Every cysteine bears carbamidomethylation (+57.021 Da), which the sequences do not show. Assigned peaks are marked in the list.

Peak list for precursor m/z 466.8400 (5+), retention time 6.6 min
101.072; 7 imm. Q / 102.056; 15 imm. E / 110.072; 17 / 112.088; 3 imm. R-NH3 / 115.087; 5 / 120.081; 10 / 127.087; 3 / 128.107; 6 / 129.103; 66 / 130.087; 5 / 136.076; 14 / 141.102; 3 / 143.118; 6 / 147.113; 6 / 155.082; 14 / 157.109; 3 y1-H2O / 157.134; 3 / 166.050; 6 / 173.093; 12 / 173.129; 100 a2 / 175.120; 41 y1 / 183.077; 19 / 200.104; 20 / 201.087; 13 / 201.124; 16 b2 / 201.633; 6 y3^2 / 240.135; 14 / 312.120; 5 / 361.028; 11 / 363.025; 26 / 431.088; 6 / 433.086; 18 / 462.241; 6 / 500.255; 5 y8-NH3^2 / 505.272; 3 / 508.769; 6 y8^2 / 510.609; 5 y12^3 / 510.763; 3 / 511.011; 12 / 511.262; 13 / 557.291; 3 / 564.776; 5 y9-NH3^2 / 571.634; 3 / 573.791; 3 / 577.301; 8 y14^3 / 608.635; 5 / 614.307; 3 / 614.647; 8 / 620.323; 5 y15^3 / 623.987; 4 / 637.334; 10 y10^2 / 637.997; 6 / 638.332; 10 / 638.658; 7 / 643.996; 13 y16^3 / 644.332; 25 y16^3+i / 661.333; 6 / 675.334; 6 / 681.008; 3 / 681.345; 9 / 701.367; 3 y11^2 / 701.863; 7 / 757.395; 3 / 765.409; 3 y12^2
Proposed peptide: SLAQ[+0.9840]AEAEKQKEEAEREARR 80% or SLAQAEAEKQ[+0.9840]KEEAEREARR 10% or SLAQAEAEKQKEEAEREARR picked at isotope +1 5%
Protein's organism: Homo sapiens
Neutral mass: 2329.164 Da

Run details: Species: Homo sapiens. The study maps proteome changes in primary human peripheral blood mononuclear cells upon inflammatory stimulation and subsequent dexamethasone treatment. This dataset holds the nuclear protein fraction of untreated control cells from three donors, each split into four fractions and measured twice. Conditions of this sample: material: peripheral blood mononuclear cells; treatment: untreated control; extract: nuclear proteins; method: Q Exactive LC-MS/MS. Digestion enzyme: trypsin. Fragmentation used: HCD.